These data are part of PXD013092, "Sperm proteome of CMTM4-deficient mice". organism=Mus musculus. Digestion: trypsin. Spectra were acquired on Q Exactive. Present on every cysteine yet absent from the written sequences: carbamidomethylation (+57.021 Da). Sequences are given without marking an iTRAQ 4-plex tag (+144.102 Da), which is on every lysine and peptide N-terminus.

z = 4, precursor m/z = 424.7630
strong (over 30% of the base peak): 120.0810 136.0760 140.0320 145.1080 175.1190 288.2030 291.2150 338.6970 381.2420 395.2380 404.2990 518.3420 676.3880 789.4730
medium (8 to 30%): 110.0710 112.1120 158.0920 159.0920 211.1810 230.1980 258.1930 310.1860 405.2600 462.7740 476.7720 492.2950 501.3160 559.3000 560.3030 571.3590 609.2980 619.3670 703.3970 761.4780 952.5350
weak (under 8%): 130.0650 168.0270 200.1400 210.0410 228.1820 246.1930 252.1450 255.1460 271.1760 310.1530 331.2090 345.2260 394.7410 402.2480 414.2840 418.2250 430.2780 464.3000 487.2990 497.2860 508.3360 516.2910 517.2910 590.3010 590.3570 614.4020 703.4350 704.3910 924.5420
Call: KSDGIYIINLK, 99%
Modified residues: only the fixed ones; Molecular formula: C70[13C]9H134N17[15N]3O20; Share of listed intensity explained: 47%; Protein: Small ribosomal subunit protein uS2 (Rpsa, P14206); Location: 42-52; Species: Mus musculus
Peak annotations:
* 136.0760 = Imm-Y
* 145.1080 = intact tag
* 291.2150 = y1
* 310.1860 = b3++
* 338.6970 = b4++
* 395.2380 = b5++
* 404.2990 = y2
* 476.7720 = b6++
* 501.3160 = y3-NH3
* 518.3420 = y3
* 614.4020 = y4-NH3
* 619.3670 = b3
* 676.3880 = b4
* 761.4780 = a5
* 789.4730 = b5
* 924.5420 = a6
* 952.5350 = b6